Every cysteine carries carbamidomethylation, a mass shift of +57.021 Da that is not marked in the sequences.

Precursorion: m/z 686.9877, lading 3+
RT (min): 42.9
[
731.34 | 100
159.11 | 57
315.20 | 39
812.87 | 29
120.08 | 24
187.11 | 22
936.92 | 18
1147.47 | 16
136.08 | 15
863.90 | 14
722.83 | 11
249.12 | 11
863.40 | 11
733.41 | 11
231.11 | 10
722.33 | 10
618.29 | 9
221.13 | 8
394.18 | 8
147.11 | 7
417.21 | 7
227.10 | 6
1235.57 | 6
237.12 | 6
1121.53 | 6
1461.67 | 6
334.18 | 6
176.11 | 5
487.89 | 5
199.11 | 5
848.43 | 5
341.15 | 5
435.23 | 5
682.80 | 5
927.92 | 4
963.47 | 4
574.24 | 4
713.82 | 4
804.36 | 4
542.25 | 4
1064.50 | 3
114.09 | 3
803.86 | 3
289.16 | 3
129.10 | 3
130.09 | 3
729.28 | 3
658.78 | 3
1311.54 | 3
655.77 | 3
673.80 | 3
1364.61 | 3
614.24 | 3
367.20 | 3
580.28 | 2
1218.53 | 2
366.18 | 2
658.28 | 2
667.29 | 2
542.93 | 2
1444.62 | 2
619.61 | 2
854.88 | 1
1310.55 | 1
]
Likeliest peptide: SVFTYPENGTDDFRDPAK
How sure: confident, 99%
Modifications: none
Molecular formula: C91H131N23O32
Calculated mass: 2057.9330 Da
Matched intensity: 86%
From protein: SH3 and cysteine-rich domain-containing protein (STAC, Q99469)
Neutral mass: 2057.941 Da
Order not shown by the fragments: S1-V2, F13-D15, P16-A17
Peak labels:
[
731.34 | 100 = y13 2+
159.11 | 57 = a2
315.20 | 39 = y3
812.87 | 29 = y14 2+
120.08 | 24 = imm(F)
187.11 | 22 = b2
936.92 | 18 = y16 2+
1147.47 | 16 = ?
136.08 | 15 = imm(Y)
863.90 | 14 = y15 2+ isotope
722.83 | 11 = y13-NH3 2+
249.12 | 11 = internal FT
863.40 | 11 = y15 2+
733.41 | 11 = y6
231.11 | 10 = internal FT-H2O
722.33 | 10 = y13-H2O 2+
618.29 | 9 = y11 2+
221.13 | 8 = internal FT-CO
394.18 | 8 = ?
147.11 | 7 = y1
417.21 | 7 = b4-H2O
227.10 | 6 = internal PE
1235.57 | 6 = y11
237.12 | 6 = ?
1121.53 | 6 = y10
1461.67 | 6 = y13
334.18 | 6 = b3
176.11 | 5 = ?
487.89 | 5 = ?
199.11 | 5 = internal PE-CO
848.43 | 5 = y7
341.15 | 5 = internal PEN
435.23 | 5 = b4
682.80 | 5 = y12 2+
927.92 | 4 = y16-H2O 2+
963.47 | 4 = y8
574.24 | 4 = ?
713.82 | 4 = ?
804.36 | 4 = y14-NH3 2+
542.25 | 4 = ?
1064.50 | 3 = y9
114.09 | 3 = ?
803.86 | 3 = y14-H2O 2+
289.16 | 3 = ?
129.10 | 3 = y1-H2O
130.09 | 3 = y1-NH3
729.28 | 3 = ?
658.78 | 3 = ?
1311.54 | 3 = ?
655.77 | 3 = ?
673.80 | 3 = y12-H2O 2+
1364.61 | 3 = y12
614.24 | 3 = internal PENGTD
367.20 | 3 = y6 2+
580.28 | 2 = b5-H2O
1218.53 | 2 = y11-NH3
366.18 | 2 = ?
658.28 | 2 = ?
667.29 | 2 = ?
542.93 | 2 = ?
1444.62 | 2 = ?
619.61 | 2 = ?
854.88 | 1 = y15-NH3 2+
1310.55 | 1 = ?
]

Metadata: The sample was sourced from Homo sapiens. Fragmented by HCD.